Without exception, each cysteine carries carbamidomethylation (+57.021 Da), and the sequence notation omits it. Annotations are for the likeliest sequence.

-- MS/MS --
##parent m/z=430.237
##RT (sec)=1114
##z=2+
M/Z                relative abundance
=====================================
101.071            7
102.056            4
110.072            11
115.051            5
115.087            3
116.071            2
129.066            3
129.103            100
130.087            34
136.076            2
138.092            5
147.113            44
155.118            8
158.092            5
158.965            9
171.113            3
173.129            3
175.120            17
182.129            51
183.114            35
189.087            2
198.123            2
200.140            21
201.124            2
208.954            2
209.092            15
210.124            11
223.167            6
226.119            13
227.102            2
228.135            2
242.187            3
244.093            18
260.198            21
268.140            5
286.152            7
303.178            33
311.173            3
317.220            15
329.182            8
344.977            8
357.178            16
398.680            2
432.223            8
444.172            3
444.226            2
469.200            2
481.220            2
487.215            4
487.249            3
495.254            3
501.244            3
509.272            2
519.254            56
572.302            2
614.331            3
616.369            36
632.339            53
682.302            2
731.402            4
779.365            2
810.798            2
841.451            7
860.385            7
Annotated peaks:
175.120 → y1 +R
303.178 → y2 +Q
432.223 → y3 +E
519.254 → y4 +S
632.339 → y5 +L
731.402 → y6 +V
228.135 → b2 +QV
158.092 → y1-NH3
286.152 → y2-NH3
501.244 → y4-H2O
614.331 → y5-H2O
210.124 → b2-H2O
101.071 → a1
200.140 → a2
102.056 → imm(E)
Best candidate: QVLSEQR
Confidence: near certain
Modified residues: none
Elemental formula: C35H62N12O13
Theoretical neutral mass: 858.4559 Da
Matched intensity: 30%
Backbone bonds with an ion: 6 of 6
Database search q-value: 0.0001
Protein match: OmpA-like domain-containing protein (HMPREF9195_01671, A0AA87NRK1)
Position in protein: 376-382
Precursor neutral mass: 858.459 Da
Stretches of unproven order: none

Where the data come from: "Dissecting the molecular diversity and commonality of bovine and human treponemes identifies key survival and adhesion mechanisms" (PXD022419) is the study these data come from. The proteins had been digested by trypsin. Mass spectrometer used: Q Exactive.